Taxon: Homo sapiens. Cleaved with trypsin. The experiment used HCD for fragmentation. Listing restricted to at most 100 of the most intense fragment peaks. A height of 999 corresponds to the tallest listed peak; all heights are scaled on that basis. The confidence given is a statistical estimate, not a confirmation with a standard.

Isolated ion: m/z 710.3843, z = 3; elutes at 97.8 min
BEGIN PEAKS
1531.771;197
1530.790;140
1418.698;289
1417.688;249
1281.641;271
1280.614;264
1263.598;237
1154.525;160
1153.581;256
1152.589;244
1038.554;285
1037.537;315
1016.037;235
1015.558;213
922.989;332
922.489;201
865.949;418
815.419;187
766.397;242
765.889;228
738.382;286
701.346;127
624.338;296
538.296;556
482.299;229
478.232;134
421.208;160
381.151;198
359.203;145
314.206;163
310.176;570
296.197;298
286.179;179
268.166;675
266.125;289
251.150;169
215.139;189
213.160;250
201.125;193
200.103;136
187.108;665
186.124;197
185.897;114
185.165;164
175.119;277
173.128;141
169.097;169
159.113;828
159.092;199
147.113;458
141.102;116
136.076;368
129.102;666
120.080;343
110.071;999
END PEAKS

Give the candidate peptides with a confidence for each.
VSVLTVLHQDWLNGKEYK (prob. 99%)

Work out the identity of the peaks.
110.071 H immonium | 159.113 a2 | 268.166 b3-H2O | 129.102 y1-H2O | 187.108 b2 | 310.176 y2 | 538.296 b10-NH3++ | 147.113 y1 | 865.949 y14++ | 136.076 Y immonium | 922.989 y15++ isotope | 1037.537 y8 | 296.197 int(VLT-H2O) | 624.338 y5 | 266.125 int(HQ) | 1418.698 y11 isotope | 738.382 y6 | 1280.614 y10 | 213.160 int(VL) | 1417.688 y11 | 1152.589 y9 | 766.397 y12++ isotope | 1263.598 y10-NH3 | 482.299 b5-H2O | 765.889 y12++ | 1015.558 y17++ | 922.489 y15++ | 159.092 W immonium | 381.151 int(HQD) | 186.124 int(GK) | 201.125 int(TV) | 215.139 int(LT) | 815.419 y13++ | 286.179 b3 | 251.150 int(LH) | 169.097 b2-H2O | 185.165 int(VL-CO) | 314.206 int(VLT) | 421.208 y3-H2O | 173.128 int(TV-CO) | 1530.790 y12 | 478.232 int(GKEY)

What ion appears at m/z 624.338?
The peak at m/z 624.338 comes from y5, that is, the last 5 residues (GKEYK), charge 1+.

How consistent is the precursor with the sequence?
The deviation from the calculated m/z of 710.3845 is -0.3 ppm.

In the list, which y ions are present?
y1, y2, y5, y6, y8, y9, y10, y11, y12, y13, y14, y15 and y17.